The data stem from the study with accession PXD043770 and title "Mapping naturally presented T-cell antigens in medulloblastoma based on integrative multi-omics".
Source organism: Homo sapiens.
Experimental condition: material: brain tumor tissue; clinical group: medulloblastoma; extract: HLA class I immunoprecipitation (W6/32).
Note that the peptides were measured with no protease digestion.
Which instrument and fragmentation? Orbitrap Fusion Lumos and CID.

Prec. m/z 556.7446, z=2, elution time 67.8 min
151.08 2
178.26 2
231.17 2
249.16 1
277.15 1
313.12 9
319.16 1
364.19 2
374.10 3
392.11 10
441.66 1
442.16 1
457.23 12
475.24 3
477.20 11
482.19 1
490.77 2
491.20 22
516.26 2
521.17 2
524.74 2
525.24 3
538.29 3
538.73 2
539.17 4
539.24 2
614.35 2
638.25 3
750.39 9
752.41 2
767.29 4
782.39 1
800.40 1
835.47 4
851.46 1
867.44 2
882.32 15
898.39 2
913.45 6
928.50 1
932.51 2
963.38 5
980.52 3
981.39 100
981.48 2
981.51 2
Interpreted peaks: {"231.17": "y2", "475.24": "y4", "638.25": "b5", "767.29": "b6", "882.32": "b7", "981.39": "b8", "457.23": "y4-H2O", "963.38": "b8-H2O", "524.74": "precursor-CH4SO²⁺", "374.10": "internal-DM(+15.99)E-H2O", "392.11": "internal-DM(+15.99)E", "525.24": "precursor-CH4SO²⁺+i"}
Plausible peptides:
* FIDDM(+15.99)EDVL, almost certain
Molecular formula: C48H73N9O19S
Error: +0.3 ppm
Bond coverage: 4 of 8
Protein match: Collagen alpha-2(VI) chain (COL6A2, P12110)
Position in protein: 797-805
Taxon: Homo sapiens
Residues the ladder does not order: F1-M5